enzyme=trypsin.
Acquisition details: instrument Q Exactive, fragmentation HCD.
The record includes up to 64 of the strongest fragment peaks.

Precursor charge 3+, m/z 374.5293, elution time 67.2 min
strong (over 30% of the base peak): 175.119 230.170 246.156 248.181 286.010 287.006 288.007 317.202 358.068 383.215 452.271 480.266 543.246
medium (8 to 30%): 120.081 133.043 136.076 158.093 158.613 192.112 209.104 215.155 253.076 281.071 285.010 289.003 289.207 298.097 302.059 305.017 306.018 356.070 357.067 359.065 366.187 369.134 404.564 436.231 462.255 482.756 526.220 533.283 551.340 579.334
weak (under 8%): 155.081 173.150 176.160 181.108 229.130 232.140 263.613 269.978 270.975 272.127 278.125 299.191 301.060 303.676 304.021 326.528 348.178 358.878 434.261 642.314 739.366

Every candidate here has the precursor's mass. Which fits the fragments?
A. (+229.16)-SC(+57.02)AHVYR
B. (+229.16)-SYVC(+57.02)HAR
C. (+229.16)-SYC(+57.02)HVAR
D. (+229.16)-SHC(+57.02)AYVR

Answer: B ((+229.16)-SYVC(+57.02)HAR). In terms of matched b and y ions, the counts are 2 for A, 11 for B, 5 for C and 2 for D.

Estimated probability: 99%
Assigned peaks: C(cam) immonium (133.043); Y immonium (136.076); y1-NH3 (158.093); y1 (175.119); internal-HA-CO (181.108); y3++ (192.112); internal-HA (209.104); y2-NH3 (229.130); whole tag (230.170); y2 (246.156); y4-NH3++ (263.613); y4++ (272.127); a1 (289.207); internal-C(+57.02)H (298.097); b1 (317.202); y3-NH3 (366.187); internal-C(+57.02)HA (369.134); y3 (383.215); a2 (452.271); b2-H2O (462.255); b2 (480.266); y4-NH3 (526.220); y4 (543.246); a3 (551.340); b3 (579.334); y5 (642.314); b4 (739.366)